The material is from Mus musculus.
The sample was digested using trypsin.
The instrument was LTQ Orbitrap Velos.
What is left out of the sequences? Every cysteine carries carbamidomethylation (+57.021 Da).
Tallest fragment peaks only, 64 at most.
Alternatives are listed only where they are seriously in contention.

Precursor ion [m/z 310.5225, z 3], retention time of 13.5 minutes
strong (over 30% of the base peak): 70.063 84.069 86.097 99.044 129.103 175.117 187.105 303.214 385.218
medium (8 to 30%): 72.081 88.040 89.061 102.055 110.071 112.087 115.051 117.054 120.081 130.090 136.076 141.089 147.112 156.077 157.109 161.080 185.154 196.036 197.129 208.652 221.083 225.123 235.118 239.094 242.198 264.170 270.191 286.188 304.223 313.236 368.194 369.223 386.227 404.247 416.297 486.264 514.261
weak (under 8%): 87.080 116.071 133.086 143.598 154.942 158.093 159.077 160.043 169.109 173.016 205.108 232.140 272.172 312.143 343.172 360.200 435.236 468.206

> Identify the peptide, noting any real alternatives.
RLDELKR
Match confidence: secure
Alternatives: none found

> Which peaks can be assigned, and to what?
m/z 86.10: immonium L/I
m/z 88.04: immonium D
m/z 102.06: immonium E
m/z 112.09: immonium R-NH3
m/z 143.60: y2-NH3++
m/z 157.11: y1-H2O
m/z 158.09: y1-NH3
m/z 175.12: y1
m/z 208.65: y3++
m/z 242.20: a2
m/z 264.17: y4-H2O++
m/z 270.19: b2
m/z 286.19: y2-NH3
m/z 303.21: y2
m/z 368.19: b3-NH3
m/z 385.22: b3
m/z 416.30: y3
m/z 486.26: a4
m/z 514.26: b4

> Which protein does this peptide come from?
Nucleobindin-2 (Nucb2, P81117), residues 102 to 108 (shared; other genes: 1).

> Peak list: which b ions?
b2, b3 and b4.

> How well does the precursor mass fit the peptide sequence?
Error in ppm: +0.3 (calculated m/z 310.5224).